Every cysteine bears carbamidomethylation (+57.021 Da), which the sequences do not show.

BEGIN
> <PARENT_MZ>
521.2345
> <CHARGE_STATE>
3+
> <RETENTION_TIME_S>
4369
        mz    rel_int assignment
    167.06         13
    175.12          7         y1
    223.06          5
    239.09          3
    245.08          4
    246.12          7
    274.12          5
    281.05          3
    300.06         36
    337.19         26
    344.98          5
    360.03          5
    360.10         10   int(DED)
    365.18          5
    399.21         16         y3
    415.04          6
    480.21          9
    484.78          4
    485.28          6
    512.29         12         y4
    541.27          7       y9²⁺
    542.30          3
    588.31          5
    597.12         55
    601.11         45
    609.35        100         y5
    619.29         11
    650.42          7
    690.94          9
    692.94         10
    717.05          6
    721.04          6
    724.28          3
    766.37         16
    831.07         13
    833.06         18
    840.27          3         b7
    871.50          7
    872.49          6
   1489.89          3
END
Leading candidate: EAS[+79.9663]LDEDIPLSHR
Estimated probability: 99%
Modified residues: phosphorylation on S3
Cleavages seen: 6 of 12
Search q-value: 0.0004
Protein match: G protein-coupled receptor, class C, group 5, member Ba (gprc5ba, A0A6P6JUH7)
Position in protein: 312-324
Measured neutral mass: 1560.682 Da
Order not fixed by the main ion series: E1-L4, D5-D7, S11-H12

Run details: Source species: Carassius carassius. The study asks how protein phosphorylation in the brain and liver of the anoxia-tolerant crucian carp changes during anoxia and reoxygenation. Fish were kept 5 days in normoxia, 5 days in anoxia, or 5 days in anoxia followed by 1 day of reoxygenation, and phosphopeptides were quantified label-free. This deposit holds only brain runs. The sample: material: brain; extract: phosphopeptides (TiO2 enrichment). Proteins were digested with trypsin. The mass spectrometer was Q Exactive.